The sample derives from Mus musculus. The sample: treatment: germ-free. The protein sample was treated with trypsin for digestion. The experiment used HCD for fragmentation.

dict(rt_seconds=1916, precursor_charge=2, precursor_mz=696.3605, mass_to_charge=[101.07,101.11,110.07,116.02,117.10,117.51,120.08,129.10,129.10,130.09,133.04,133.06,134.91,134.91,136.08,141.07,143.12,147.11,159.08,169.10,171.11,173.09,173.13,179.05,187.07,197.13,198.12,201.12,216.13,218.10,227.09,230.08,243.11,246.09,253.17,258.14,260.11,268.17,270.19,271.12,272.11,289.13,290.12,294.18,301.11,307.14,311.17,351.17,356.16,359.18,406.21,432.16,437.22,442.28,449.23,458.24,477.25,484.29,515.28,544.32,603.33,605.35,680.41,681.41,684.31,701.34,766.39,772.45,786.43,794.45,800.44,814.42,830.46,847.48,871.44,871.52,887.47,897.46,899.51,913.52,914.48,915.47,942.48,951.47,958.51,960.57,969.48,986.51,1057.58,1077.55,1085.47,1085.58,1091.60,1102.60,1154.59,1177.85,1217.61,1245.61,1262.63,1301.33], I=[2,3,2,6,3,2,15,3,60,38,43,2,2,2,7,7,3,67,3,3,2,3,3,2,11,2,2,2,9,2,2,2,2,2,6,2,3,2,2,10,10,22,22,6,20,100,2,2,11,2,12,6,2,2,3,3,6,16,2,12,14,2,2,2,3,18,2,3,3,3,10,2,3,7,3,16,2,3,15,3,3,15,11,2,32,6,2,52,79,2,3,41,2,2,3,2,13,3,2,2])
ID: ADNMIRITAVC[Carbamidomethyl]K
Confidence: 0.99
PTMs: carbamidomethylation on C11; Formula: C57H102N18O18S2; Calculated mass: 1390.7061 Da; Share of listed intensity explained: 75%; Cleavages seen: 10 of 11; Source protein: Protein-glutamine gamma-glutamyltransferase E (Tgm3, Q08189); Residues: 566-577; Taxon: Mus musculus; Stretches of unproven order: A1-D2
Fragment annotation: 147.11 = y1 | 307.14 = y2 | 406.21 = y3 | 477.25 = y4 | 847.48 = y7 | 960.57 = y8 | 1091.60 = y9 | 603.33 = y10++ | 187.07 = b2 | 301.11 = b3 | 432.16 = b4 | 701.34 = b6 | 351.17 = b6++ | 814.42 = b7 | 915.47 = b8 | 458.24 = b8++ | 986.51 = b9 | 1085.58 = b10 | 1245.61 = b11 | 129.10 = y1-H2O | 130.09 = y1-NH3 | 289.13 = y2-H2O | 290.12 = y2-NH3 | 830.46 = y7-NH3 | 684.31 = b6-NH3 | 897.46 = b8-H2O | 449.23 = b8-H2O++ | 969.48 = b9-NH3 | 159.08 = a2 | 786.43 = a7 | 887.47 = a8 | 958.51 = a9 | 1057.58 = a10 | 1217.61 = a11 | 143.12 = int(AV-CO) | 171.11 = int(AV) | 173.09 = int(TA) | 218.10 = int(NM-CO) | 230.08 = int(DN) | 246.09 = int(NM) | 260.11 = int(VC[Carbamidomethyl]) | 270.19 = int(IR) | 359.18 = int(NMI) | 442.28 = int(RITA) | 515.28 = int(NMIR) | 101.11 = imm(K) | 133.04 = imm(C(cam))